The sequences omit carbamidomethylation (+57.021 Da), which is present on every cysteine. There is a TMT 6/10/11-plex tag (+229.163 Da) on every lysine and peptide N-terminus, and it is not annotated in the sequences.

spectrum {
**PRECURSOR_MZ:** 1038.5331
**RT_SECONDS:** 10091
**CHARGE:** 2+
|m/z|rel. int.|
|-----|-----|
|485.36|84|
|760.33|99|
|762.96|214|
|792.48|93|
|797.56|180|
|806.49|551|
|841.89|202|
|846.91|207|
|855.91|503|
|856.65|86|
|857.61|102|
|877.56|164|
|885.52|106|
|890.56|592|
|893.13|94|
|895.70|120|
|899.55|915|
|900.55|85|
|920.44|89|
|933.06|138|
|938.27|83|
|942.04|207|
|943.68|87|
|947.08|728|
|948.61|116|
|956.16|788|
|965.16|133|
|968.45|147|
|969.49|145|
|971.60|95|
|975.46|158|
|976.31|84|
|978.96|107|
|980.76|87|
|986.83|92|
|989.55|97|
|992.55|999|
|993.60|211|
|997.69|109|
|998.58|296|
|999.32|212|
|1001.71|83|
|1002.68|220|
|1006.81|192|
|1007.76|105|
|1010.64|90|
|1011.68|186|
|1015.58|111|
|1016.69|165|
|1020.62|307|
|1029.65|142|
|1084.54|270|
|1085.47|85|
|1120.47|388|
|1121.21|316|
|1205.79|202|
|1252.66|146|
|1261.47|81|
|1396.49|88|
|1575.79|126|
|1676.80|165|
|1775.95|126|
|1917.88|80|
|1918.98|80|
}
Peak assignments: 762.96 -> b12 2+; 806.49 -> b13 2+; 855.91 -> b14 2+; 877.56 -> b6; 899.55 -> b15 2+; 956.16 -> b16 2+; 975.46 -> b7-NH3; 976.31 -> b7-NH3 iso1; 992.55 -> b7; 993.60 -> b7 iso1; 1029.65 -> precursor-H2O 2+; 1084.54 -> y10; 1085.47 -> y10 iso1; 1252.66 -> b9; 1575.79 -> y14; 1676.80 -> y15; 1775.95 -> y16
Candidate sequences:
#1 AVTGYRDPYSGQSVSLF [confident]
Modified residues: only the fixed ones | Elemental formula: C91[13C]4H143N22[15N]O29 | Theoretical neutral mass: 2075.0527 Da | Precursor error: -0.5 ppm | Bond coverage: 11 of 16 | Specificity: one end was not made by the enzyme | Residues the ladder does not order: G4-R6, P8-Y9, S10-Q12

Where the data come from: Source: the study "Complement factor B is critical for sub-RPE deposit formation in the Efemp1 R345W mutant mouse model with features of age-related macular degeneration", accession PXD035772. The analysed material came from Mus musculus. Cleavage enzyme: trypsin. Mass spectrometer Orbitrap Fusion Lumos, fragmentation CID. Fragments were measured at unit resolution, so match them within 0.5 m/z.